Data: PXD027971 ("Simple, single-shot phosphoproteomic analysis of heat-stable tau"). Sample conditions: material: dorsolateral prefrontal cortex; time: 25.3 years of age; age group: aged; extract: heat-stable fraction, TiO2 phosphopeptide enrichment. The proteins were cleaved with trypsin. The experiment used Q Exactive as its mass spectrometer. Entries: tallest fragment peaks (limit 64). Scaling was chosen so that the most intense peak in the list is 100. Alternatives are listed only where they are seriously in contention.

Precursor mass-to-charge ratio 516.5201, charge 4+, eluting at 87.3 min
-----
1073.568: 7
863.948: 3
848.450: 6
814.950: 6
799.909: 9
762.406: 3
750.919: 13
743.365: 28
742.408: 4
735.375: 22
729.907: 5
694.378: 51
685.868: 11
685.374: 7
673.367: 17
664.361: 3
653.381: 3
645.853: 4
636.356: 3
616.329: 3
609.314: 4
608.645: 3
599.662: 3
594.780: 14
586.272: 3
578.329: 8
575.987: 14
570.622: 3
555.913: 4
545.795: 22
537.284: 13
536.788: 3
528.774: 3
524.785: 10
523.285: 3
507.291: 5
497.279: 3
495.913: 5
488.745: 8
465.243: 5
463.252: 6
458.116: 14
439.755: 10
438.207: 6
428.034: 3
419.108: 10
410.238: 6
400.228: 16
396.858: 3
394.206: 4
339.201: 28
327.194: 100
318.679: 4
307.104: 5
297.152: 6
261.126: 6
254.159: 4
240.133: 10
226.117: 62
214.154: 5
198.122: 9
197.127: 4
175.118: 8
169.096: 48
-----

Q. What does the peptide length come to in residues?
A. Residues: 18.

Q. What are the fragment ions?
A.
y1 +R	175.118
y3 +PQ	400.228
y5 +PR	653.381
y5^2	327.194
y7^2 +RS[+79.9663]	488.745
y9^2 +PD	594.780
y9^3	396.858
y12^2 +PSI	743.365
y12^3	495.913
y13^2 +L	799.909
y15^3 +PQ	608.645
b2 +AP	169.096
b3 +A	240.133
b5 +PQ	465.243
b6 +L	578.329
b8 +PS	762.406
y5-NH3	636.356
y5-NH3^2	318.679
y7-H3PO4^2	439.755
y9-H3PO4^2	545.795
y9-NH3^2	586.272
y11-H3PO4^2	645.853
y12-H3PO4^2	694.378
y13-H3PO4^2	750.919
y14-H3PO4^2	814.950
int PQ-CO	198.122
int PQ	226.117
int PR	254.159
int APQ	297.152
int PQL	339.201
int PAPQ	394.206
int APQL	410.238
int PAPQL	507.291
int PQLPS	523.285

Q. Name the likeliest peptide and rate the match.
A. APAPQLPSIPDRS[+79.9663]PRPQR
Probability correct: 0.99

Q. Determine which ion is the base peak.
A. The signal at m/z 327.194 is annotated y5^2: the last 5 residues (PRPQR), charge 2+.